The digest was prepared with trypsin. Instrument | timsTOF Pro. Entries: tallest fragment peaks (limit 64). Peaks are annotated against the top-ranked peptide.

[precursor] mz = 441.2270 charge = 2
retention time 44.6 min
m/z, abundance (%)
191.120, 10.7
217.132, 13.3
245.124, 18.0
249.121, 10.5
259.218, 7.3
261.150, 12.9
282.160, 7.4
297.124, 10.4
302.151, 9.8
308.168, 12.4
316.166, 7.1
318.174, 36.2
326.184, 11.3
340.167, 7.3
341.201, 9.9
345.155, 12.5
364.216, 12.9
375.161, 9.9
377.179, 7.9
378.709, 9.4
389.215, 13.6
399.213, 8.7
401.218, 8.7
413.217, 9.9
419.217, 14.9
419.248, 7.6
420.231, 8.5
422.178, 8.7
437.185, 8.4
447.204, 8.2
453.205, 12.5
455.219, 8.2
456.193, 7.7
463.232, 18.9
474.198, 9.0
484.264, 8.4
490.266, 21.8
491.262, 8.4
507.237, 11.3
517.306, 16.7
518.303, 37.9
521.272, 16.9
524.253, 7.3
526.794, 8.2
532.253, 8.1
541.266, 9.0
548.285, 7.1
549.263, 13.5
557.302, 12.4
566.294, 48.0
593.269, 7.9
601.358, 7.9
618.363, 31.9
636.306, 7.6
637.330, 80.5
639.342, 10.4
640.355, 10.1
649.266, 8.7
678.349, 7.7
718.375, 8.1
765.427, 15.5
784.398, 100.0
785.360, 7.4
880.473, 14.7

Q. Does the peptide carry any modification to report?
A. The answer is no.

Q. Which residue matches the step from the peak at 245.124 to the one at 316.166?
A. Gap of 71.042 observed, consistent with residue mass 71.037 for alanine (A).

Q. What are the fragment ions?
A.
- 318.174: y3 +GNK
- 419.217: y4 +T
- 566.294: y5 +F
- 637.330: y6 +A
- 784.398: y7 +F
- 245.124: b2 +PF
- 316.166: b3 +A
- 463.232: b4 +F
- 401.218: y4-H2O
- 548.285: y5-H2O
- 549.263: y5-NH3
- 217.132: a2
- 377.179: int(AFTG)

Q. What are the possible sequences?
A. PFAFTGNK - high

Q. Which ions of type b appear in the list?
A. b2, b3 and b4.

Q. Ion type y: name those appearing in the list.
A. y3, y4, y5, y6 and y7.

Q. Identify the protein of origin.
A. Glutamine synthetase type III (BKM63_12630, A0A1J7BRR6), residues 463 to 470 (shared; other genes: 1).

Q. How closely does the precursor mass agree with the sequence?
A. Theoretical m/z 441.2294; mass error -5.5 ppm.